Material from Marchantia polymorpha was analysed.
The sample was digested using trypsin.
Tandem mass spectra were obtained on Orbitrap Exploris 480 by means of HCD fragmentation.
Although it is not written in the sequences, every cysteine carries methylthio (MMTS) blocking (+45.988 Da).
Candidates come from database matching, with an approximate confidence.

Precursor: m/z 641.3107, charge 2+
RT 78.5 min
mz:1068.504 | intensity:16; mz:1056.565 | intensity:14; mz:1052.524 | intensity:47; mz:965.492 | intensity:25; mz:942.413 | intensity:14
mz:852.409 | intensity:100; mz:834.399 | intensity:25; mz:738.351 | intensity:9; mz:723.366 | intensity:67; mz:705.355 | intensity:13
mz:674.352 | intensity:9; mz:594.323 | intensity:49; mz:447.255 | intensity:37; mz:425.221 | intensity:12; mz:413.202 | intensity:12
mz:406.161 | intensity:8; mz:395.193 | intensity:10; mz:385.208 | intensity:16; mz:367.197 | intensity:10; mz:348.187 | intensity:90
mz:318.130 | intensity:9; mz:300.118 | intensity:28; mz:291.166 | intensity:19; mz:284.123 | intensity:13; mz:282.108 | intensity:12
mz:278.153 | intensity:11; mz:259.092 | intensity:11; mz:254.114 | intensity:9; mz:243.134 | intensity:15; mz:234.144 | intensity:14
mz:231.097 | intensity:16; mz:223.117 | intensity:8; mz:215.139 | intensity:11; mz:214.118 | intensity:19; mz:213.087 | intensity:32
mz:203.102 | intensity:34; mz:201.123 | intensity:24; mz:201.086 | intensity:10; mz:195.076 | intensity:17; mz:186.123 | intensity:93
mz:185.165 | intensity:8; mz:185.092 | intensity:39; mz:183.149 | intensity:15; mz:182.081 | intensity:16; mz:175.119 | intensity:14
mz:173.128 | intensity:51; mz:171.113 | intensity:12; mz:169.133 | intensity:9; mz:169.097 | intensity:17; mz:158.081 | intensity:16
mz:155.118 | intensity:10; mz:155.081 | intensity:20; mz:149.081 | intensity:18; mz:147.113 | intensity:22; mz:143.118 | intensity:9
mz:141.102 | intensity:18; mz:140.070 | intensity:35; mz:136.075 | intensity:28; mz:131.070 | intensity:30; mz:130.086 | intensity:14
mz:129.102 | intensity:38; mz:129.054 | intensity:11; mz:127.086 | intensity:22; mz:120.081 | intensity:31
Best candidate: NVDSNN(+0.98)VLFMK
Confidence in the match: very weak
Competing matches: NVDSN(+0.98)NVLFMK, very weak
Observed mass: 1280.607 Da
Fragment ions (first sequence):
y_1 +K	147.11
y_2 +M	278.15
y_3 +F	425.22
y_9	1068.50
b_2 +NV	214.12
y_1-H2O	129.10
y_1-NH3	130.09
a_2	186.12
imm(F)	120.08